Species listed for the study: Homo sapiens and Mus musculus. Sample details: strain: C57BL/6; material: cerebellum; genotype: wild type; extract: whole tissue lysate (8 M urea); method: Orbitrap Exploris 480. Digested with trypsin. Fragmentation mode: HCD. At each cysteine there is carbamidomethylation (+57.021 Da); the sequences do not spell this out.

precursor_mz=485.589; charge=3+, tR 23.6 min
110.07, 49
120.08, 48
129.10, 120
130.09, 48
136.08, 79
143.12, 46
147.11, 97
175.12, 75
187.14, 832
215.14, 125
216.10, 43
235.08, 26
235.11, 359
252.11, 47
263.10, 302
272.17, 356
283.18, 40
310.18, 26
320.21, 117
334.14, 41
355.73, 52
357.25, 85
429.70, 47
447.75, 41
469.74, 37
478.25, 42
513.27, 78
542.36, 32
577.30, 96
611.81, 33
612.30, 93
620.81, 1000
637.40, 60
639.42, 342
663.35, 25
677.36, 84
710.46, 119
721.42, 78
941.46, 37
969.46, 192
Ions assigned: y1+ 175.12, y2+ 272.17, y7++ 447.75, y8++ 513.27, y9++ 577.30, y10++ 620.81, y11++ 677.36, b2+ 215.14, b8+ 941.46, y10-H2O++ 611.81, y10-NH3++ 612.30, a2+ 187.14, internal SQ 216.10, Imm-H 110.07
Matches:
  TLSQMSHRLEPR, very strong
Elemental formula: C60H103N21O19S
Theoretical neutral mass: 1453.7460 Da
Bond coverage: 8 of 11
Precursor neutral mass: 1453.745 Da